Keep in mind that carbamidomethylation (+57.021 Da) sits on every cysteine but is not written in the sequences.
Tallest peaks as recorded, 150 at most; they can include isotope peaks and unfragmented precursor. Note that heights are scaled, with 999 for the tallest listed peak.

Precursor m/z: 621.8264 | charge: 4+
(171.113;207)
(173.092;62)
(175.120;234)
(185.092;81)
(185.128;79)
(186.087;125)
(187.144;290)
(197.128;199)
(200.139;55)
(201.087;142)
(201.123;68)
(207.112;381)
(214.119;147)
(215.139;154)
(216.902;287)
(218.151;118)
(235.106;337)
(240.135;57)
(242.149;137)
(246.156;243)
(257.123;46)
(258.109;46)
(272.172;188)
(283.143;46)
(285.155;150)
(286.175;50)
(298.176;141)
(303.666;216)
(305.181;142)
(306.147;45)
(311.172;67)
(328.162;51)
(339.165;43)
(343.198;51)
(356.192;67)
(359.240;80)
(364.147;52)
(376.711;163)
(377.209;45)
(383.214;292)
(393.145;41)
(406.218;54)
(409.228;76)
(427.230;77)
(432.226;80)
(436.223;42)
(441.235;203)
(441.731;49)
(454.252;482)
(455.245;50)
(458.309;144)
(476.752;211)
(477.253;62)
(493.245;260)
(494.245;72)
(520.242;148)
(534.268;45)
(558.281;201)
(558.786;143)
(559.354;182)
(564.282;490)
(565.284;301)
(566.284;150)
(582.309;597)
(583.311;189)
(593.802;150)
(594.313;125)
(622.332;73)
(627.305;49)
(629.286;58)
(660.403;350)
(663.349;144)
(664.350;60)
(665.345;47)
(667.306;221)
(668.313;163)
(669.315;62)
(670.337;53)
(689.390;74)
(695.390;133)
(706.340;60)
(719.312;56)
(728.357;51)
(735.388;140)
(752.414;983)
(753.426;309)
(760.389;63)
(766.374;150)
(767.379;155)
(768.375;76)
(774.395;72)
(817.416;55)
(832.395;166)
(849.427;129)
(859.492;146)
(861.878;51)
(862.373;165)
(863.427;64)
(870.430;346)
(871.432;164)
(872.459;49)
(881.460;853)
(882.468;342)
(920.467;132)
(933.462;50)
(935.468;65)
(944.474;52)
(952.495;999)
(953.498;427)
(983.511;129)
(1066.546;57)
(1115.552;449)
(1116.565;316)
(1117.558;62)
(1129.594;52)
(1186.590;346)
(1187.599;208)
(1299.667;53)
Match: AAVNAAEKDITTLAYAEGLQAHAR (confident)
Mods: none | Molecular formula: C107H174N32O36 | Theoretical neutral mass: 2483.2769 Da | Precursor mass error: -0.1 ppm | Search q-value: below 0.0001 | Protein: Histidinol dehydrogenase (hisD, Q8DTQ7) | Organism: Streptococcus mutans | Measured neutral mass: 2483.276 Da | Order not shown by the fragments: A1-V3, A6-E7, K8-D9
Peak assignments: 175.120: y(1), 246.156: y(2), 383.214: y(3), 454.252: y(4), 582.309: y(5), 695.390: y(6), 752.414: y(7), 376.711: y(7)^2, 881.460: y(8), 441.235: y(8)^2, 952.495: y(9), 476.752: y(9)^2, 1115.552: y(10), 558.281: y(10)^2, 1186.590: y(11), 593.802: y(11)^2, 1299.667: y(12), 242.149: b(3), 356.192: b(4), 427.230: b(5), 627.305: b(7), 870.430: b(9), 983.511: b(10), 283.143: y(5)-NH3^2, 735.388: y(7)-NH3, 432.226: y(8)-H2O^2, 935.468: y(9)-NH3, 339.165: b(4)-NH3, 1066.546: b(11)-H2O, 534.268: b(11)-NH3^2, 171.113: internal AV, 173.092: internal AE-CO, 185.128: internal LA, 186.087: internal NA, 187.144: internal IT-CO, 197.128: internal IT-H2O, 201.087: internal AE, 207.112: internal AY-CO, 214.119: internal VN, 215.139: internal IT, 235.106: internal AY, 257.123: internal NAA, 258.109: internal AEG, 285.155: internal AVN, 286.175: internal TLA, 306.147: internal AYA, 364.147: internal YAE, 477.253: y(9)^2 iso1, 558.786: y(10)^2 iso1, 583.311: y(5) iso1, 871.432: b(9) iso1, 882.468: y(8) iso1, 953.498: y(9) iso1, 1187.599: y(11) iso1
Further peaks fit a co-eluting peptide: SKPHVNIGTIGHVDHGKTTLTAAITTVLAR/5 at m/z 622.55, with 359.240: y(3), 458.309: y(4), 559.354: y(5), 660.403: y(6)

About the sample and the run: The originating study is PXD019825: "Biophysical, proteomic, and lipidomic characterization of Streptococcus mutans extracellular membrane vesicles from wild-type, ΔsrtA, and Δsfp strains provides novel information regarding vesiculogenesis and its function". The analysed material came from Streptococcus mutans serotype C. Recorded for this sample: material: cytoplasmic membrane; medium: Terleckyj defined medium; genotype: wild type. The digestion used trypsin. Mass spectrometer: Q Exactive HF.